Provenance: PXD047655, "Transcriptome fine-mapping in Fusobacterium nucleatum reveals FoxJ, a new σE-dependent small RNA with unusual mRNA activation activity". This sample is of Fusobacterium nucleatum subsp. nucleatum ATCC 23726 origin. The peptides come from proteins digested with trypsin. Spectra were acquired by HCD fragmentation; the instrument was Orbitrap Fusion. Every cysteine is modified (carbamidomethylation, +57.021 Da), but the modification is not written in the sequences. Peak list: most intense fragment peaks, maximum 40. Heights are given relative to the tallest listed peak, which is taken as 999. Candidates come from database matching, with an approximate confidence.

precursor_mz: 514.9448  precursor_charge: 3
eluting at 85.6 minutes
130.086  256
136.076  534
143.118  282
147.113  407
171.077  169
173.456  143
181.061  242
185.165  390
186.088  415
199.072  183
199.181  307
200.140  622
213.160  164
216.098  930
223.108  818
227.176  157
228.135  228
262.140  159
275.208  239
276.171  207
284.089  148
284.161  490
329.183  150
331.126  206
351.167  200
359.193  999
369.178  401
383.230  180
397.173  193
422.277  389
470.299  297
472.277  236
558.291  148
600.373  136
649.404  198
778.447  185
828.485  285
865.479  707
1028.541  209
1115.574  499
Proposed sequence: TNIVSYSENIFKK (0.99)
Modifications: none; Theoretical neutral mass: 1541.8090 Da; Precursor mass error: +2.3 ppm; Cleavages seen: 10 of 12; Observed mass: 1541.813 Da
Marked peaks: y1-NH3 130.09 | Imm-Y 136.08 | y1 147.11 | b2-NH3 199.07 | b2 216.10 | y2 275.21 | b3 329.18 | internal-SEN 331.13 | y3 422.28 | y9++ 558.29 | y5 649.40 | y6 778.45 | y7 865.48 | y8 1028.54 | y9 1115.57